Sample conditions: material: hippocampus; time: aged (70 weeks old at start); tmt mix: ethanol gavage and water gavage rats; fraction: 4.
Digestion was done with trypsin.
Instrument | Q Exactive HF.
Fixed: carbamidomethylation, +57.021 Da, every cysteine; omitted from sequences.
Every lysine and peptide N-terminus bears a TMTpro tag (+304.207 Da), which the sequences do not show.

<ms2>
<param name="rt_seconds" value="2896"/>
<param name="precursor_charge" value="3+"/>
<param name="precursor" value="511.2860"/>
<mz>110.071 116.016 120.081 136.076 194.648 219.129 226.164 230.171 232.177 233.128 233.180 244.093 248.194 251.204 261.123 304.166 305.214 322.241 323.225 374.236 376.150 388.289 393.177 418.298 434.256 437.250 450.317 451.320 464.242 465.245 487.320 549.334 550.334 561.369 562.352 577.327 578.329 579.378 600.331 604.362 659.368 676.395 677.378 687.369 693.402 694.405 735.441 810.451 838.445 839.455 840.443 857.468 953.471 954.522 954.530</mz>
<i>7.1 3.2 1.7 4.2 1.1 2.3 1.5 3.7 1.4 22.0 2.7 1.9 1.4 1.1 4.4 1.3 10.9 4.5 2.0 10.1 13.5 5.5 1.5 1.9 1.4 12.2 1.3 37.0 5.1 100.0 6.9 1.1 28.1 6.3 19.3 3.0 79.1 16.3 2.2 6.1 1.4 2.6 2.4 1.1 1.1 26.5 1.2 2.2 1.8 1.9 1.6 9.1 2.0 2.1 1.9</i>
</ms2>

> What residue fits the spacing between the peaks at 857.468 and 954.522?
The difference is 97.054, which corresponds to proline (P), residue mass 97.053.

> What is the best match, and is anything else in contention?
- CLPYDQK: 90%
- CIPYDQK: 5%
Mass alone cannot separate the I and L versions.

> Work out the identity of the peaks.
m/z 136.076: immonium Y
m/z 226.164: y1 2+
m/z 233.128: internal PY-CO
m/z 244.093: internal DQ
m/z 261.123: internal PY
m/z 305.214: whole tag
m/z 376.150: internal PYD
m/z 437.250: a1
m/z 451.320: y1
m/z 465.245: b1
m/z 550.334: a2
m/z 561.369: y2-H2O
m/z 562.352: y2-NH3
m/z 578.329: b2
m/z 579.378: y2
m/z 676.395: y3-H2O
m/z 677.378: y3-NH3
m/z 694.405: y3
m/z 810.451: a4
m/z 838.445: b4
m/z 839.455: y4-H2O
m/z 840.443: y4-NH3
m/z 857.468: y4
m/z 953.471: b5
m/z 954.522: y5

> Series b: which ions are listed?
b1, b2, b4 and b5.

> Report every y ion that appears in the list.
y1, y2, y3, y4 and y5.

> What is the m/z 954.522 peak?
The peak at m/z 954.522 is y5: the last 5 residues (PYDQK), charge 1+.